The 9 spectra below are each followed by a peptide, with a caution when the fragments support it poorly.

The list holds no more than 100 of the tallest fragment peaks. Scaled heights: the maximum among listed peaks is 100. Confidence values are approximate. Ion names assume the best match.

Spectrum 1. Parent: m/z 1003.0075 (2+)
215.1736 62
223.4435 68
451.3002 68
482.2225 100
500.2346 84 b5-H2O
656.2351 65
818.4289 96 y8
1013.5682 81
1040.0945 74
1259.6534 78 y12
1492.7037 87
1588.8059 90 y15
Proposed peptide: ETSVTVEVNIDGDGNTKVK
Estimated confidence: toss-up
Other possibilities: none in contention
Neutral mass: 2004.000 Da

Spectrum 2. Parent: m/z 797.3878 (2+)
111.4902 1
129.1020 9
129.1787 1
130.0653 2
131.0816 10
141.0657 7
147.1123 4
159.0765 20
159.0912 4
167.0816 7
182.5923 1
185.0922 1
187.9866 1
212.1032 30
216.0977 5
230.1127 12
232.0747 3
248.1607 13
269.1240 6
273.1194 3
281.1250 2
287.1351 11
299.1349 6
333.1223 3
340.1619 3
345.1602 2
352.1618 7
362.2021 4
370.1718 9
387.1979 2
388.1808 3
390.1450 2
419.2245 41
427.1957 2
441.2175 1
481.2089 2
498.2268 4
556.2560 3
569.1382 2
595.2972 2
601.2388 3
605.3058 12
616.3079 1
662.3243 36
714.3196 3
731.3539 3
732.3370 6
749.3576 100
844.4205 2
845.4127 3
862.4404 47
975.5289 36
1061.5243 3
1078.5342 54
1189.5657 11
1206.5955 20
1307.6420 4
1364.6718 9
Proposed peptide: no confident match
Neutral mass: 1592.761 Da

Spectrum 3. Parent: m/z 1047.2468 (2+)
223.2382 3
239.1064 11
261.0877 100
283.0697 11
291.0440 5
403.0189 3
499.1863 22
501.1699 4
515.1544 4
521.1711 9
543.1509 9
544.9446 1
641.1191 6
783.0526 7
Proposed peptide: unknown
Neutral mass: 2092.479 Da

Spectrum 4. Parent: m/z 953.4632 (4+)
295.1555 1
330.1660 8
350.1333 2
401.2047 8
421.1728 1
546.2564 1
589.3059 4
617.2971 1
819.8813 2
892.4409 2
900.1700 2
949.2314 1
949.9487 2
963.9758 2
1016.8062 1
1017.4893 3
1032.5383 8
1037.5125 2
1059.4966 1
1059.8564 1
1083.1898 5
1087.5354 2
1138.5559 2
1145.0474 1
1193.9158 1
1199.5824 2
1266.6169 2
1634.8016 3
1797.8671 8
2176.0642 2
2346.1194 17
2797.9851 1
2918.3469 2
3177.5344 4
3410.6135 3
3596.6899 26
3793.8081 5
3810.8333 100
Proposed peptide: none found
Neutral mass: 3809.824 Da

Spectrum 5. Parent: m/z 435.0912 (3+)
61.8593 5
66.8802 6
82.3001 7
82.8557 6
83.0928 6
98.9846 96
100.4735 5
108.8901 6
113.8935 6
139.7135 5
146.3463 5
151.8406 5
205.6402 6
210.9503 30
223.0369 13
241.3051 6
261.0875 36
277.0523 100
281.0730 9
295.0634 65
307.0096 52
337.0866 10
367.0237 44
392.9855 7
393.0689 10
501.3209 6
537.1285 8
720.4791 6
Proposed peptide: no confident match
Neutral mass: 1302.252 Da

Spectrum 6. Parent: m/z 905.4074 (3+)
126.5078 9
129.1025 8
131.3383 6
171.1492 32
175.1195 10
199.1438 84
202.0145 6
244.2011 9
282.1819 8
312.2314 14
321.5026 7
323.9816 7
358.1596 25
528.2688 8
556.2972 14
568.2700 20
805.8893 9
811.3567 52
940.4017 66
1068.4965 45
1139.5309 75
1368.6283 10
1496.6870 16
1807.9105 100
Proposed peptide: unidentified
Neutral mass: 2713.200 Da

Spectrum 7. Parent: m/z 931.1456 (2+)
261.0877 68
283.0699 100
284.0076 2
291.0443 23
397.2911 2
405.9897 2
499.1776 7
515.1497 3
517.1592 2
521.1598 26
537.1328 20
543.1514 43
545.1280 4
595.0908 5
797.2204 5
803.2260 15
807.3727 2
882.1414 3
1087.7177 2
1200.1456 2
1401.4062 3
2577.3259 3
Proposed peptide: not identified
Neutral mass: 1860.277 Da

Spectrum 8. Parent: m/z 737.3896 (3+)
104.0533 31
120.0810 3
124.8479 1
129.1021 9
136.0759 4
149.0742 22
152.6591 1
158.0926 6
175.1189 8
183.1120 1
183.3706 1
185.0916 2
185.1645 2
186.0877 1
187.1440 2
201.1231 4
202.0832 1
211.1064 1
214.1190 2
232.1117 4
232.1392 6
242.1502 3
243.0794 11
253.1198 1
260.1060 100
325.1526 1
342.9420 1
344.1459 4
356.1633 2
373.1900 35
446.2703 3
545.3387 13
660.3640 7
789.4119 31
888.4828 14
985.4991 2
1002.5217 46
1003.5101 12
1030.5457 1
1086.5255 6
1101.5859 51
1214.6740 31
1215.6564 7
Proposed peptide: no peptide assigned
Neutral mass: 2209.147 Da

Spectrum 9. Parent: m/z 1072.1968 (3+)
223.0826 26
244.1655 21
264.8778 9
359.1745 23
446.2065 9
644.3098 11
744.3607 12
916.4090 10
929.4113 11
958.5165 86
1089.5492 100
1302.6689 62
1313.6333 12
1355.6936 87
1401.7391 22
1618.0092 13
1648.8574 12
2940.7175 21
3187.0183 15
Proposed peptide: unidentified
Neutral mass: 3213.569 Da

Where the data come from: The specimen is from Nitrososphaera viennensis EN76. Biomass filtered, bead-beating lysis, TRIzol protein extraction, methanol/acetone wash, in-solution Lys-C/trypsin digestion, desalting; 0.5 µg peptides on EASY-Spray C18, label-free DDA HCD on Q Exactive Plus. Digestion: trypsin. For these measurements the instrument was Q Exactive Plus. Fragments with a clear isotope pattern were recalculated as singly charged ions.